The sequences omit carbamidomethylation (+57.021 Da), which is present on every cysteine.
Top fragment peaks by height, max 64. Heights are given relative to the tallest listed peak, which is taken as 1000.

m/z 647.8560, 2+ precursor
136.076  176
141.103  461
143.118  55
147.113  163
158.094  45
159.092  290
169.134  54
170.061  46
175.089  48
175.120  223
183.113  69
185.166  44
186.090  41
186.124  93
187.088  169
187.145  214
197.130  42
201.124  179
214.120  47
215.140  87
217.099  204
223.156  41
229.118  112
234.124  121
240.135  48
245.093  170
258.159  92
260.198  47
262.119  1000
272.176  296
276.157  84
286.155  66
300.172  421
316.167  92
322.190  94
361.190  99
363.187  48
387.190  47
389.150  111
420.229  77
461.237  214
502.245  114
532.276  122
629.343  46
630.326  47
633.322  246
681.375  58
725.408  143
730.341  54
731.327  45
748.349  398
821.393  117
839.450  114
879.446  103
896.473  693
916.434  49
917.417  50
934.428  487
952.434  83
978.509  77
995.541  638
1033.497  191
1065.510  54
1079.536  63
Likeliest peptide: LWVGNGQH(ox)IVR
P(correct): 70%
Observed mass: 1293.697 Da
Peaks accounted for: 158.094 is y1-NH3 | 159.092 is immonium W | 175.120 is y1 | 272.176 is a2 | 300.172 is b2 | 420.229 is y7++ | 725.408 is y6 | 839.450 is y7 | 879.446 is y8-NH3 | 896.473 is y8 | 978.509 is y9-NH3 | 995.541 is y9

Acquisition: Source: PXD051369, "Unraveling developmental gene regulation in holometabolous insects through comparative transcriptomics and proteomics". Organism of origin: Bombyx mori. Sample details: material: whole animal; time: pupa, day 3 post-pupation; stage: pupa. The protein sample was treated with trypsin for digestion. Data were collected with HCD fragmentation on Orbitrap Exploris 480.